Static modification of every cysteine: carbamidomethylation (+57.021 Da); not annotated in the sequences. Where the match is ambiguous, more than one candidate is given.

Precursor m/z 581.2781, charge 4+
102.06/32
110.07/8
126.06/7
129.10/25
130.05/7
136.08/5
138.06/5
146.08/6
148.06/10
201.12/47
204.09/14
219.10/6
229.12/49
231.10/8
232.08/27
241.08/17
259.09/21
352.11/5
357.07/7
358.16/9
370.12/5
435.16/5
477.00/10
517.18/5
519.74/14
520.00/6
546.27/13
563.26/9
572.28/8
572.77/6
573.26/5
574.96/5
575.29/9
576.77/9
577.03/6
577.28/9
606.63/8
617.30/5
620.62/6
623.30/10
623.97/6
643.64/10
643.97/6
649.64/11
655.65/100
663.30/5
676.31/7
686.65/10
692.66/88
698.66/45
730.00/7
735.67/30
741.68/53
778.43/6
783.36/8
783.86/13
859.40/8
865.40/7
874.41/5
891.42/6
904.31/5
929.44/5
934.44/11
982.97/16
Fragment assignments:
* 148.06 = y1
* 219.10 = y2
* 563.26 = y5
* 546.27 = y9 2+
* 676.31 = y11 2+
* 783.36 = y13 2+
* 934.44 = y16 2+
* 623.30 = y16 3+
* 982.97 = y17 2+
* 655.65 = y17 3+
* 698.66 = y18 3+
* 741.68 = y19 3+
* 229.12 = b2
* 358.16 = b3
* 130.05 = y1-H2O
* 201.12 = a2
* 576.77 = parent-H2O 4+
* 231.10 = internal EE-CO
* 241.08 = internal EE-H2O
* 259.09 = internal EE
* 102.06 = E immonium
* 783.86 = y13 2+ iso1
Candidates: {"VEEPSSKDVMEKREDSKEAE": 0.99}
Mods: none
Calculated mass: 2321.0693 Da
Precursor mass error: +6.0 ppm
Measured neutral mass: 2321.083 Da

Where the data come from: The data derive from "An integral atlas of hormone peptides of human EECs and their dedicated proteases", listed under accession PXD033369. Organism(s): Homo sapiens. Experimental condition: genotype: wild type. The spectra come from peptides that were not subjected to protease digestion. The spectra were recorded on Orbitrap Exploris 480.